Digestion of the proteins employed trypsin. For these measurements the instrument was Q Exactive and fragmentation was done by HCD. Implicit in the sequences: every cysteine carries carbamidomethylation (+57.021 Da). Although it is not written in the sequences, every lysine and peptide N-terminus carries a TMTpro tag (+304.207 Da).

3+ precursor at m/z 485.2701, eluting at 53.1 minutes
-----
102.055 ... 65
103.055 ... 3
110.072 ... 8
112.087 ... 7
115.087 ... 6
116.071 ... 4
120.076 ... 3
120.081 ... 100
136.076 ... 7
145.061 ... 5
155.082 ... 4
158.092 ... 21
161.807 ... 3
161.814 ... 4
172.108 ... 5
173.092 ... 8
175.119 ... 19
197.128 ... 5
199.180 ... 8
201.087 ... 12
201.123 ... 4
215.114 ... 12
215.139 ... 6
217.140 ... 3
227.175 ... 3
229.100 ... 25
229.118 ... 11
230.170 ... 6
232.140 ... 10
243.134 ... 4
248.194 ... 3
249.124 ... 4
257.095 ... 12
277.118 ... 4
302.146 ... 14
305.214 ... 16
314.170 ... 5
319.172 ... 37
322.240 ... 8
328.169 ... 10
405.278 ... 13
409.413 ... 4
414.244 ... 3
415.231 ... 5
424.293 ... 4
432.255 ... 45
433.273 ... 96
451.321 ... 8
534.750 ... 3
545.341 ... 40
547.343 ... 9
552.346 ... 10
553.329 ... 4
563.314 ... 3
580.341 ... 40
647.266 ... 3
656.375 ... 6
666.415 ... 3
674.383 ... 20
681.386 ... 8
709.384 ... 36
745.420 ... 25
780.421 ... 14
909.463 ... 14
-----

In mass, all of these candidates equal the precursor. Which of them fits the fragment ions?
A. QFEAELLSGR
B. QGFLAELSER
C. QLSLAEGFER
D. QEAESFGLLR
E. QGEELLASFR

Option A.

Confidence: confident
Matched peaks: 102.055 is imm E; 112.087 is imm R-NH3; 120.081 is imm F; 145.061 is SG internal; 158.092 is y1-NH3; 173.092 is EA-CO internal; 175.119 is y1; 199.180 is LL-CO internal; 201.087 is EA internal; 201.123 is LS internal; 215.114 is y2-NH3; 215.139 is EL-CO internal; 227.175 is LL internal; 232.140 is y2; 243.134 is EL internal; 249.124 is FE-CO internal; 277.118 is FE internal; 302.146 is y3-NH3; 305.214 is whole tag; 314.170 is AEL internal; 319.172 is y3; 405.278 is a1; 414.244 is y4-H2O; 415.231 is y4-NH3; 432.255 is y4; 433.273 is b1; 545.341 is y5; 552.346 is a2; 563.314 is b2-NH3; 580.341 is b2; 656.375 is y6-H2O; 674.383 is y6; 681.386 is a3; 709.384 is b3; 745.420 is y7; 780.421 is b4; 909.463 is b5